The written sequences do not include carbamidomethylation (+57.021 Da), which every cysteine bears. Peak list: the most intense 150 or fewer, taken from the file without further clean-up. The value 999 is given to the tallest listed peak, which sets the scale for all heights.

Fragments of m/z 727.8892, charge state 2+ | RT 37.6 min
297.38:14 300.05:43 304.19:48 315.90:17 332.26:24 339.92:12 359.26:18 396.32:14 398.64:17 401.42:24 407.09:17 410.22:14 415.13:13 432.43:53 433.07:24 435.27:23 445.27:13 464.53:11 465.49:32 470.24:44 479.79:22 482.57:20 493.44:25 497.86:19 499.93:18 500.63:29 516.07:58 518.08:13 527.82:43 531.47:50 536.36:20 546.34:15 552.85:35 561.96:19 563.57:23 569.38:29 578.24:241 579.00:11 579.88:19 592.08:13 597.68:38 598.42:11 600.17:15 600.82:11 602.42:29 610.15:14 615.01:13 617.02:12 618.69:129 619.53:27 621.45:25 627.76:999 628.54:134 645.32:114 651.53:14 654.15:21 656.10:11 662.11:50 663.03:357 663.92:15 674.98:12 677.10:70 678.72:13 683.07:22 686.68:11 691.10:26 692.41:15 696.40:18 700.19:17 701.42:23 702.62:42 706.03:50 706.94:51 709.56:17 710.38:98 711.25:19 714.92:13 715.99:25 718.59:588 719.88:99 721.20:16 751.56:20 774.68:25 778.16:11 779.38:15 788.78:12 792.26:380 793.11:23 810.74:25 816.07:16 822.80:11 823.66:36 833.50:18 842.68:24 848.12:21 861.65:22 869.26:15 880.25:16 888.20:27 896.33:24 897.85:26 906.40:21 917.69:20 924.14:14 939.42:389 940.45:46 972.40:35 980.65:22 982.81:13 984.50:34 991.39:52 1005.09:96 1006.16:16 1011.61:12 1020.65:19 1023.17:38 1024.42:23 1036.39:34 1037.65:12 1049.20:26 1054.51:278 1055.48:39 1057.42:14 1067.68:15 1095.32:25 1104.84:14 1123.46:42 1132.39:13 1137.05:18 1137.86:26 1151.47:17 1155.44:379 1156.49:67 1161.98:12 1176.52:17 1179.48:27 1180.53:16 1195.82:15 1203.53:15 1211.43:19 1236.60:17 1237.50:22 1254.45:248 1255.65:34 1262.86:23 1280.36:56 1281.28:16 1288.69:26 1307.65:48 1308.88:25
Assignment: TVVTDFFNVKER [99%]
Modified residues: none; Backbone bonds with an ion: 7 of 11; From protein: Pseudouridine synthase (C8U37_10762, A0A2T5ILJ4); Position in protein: 82-93; Observed mass: 1453.764 Da
Peak assignments: b3 300.05, y2 304.19, b5 516.07, y9^2 578.24, y10-18^2 618.69, y10^2 627.76, y5 645.32, b6 663.03, b6 M+1 663.92, precursor-18^2 718.59, y6 792.26, y6 M+1 793.11, b8-18 906.40, y7 939.42, y7 M+1 940.45, y8-18 1036.39, y8 1054.51, y8 M+1 1055.48, y9 1155.44, y9 M+1 1156.49, y10-17 1237.50, y10 1254.45

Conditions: Derived from Trichococcus patagoniensis. Sample conditions: strain: DSM 18806T; material: cells; treatment: growth at 0 °C; extract: French press lysate, in-gel tryptic digest; fraction: gel slice c. Protease for the digest: trypsin. Fragmentation was carried out by CID, with LTQ Orbitrap as the instrument. Low-resolution MS/MS; allow 0.5 m/z on fragment masses.